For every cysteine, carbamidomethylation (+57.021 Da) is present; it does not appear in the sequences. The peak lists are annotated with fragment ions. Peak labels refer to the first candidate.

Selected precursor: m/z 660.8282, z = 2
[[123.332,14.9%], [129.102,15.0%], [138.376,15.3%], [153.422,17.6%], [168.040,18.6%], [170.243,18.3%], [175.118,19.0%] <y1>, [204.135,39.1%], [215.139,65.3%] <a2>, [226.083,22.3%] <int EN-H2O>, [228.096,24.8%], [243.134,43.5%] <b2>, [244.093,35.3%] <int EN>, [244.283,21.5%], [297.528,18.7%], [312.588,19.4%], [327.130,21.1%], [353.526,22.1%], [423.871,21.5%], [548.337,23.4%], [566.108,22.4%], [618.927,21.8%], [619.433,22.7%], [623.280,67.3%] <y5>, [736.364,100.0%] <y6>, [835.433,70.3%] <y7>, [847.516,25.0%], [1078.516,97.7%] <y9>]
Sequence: LENEVIFEGDR
Certainty: 99%
PTMs: none | Elemental formula: C57H89N15O21 | Backbone bonds with an ion: 5 of 10 | Protein: Hypothetical lipoprotein (Fjoh_4720, A5FAP7) | Location: 247-257 | Species: Flavobacterium johnsoniae | Measured neutral mass: 1319.642 Da | Residues the ladder does not order: L1-E2, N3-E4, F7-D10

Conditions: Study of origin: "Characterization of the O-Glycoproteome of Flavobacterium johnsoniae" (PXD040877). Sample: Flavobacterium johnsoniae UW101. Sample conditions: strain: UW101; extract: SDS-PAGE gel bands, trypsin digest. Proteins were cut into peptides with trypsin. The instrument in this experiment was Orbitrap Fusion Lumos.